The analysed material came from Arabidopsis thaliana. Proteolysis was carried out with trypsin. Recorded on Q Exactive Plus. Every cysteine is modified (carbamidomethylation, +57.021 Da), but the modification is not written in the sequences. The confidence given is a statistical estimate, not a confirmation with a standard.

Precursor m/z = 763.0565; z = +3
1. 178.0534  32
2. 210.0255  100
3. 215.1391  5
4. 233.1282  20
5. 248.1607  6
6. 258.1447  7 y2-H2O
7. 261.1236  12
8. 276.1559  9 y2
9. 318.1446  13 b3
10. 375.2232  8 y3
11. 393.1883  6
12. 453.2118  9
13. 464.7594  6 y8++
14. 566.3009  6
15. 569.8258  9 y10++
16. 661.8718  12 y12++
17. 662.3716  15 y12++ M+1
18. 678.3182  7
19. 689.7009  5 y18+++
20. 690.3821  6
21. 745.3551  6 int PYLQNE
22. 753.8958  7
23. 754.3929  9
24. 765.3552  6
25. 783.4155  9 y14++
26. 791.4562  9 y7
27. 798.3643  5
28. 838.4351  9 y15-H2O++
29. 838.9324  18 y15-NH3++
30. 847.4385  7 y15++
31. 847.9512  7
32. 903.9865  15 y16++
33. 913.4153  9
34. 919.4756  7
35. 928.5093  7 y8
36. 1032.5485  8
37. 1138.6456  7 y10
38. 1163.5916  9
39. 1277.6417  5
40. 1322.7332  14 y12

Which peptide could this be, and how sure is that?
YGPYLQNEPSPLHTTTIVEK
Est. probability: 99%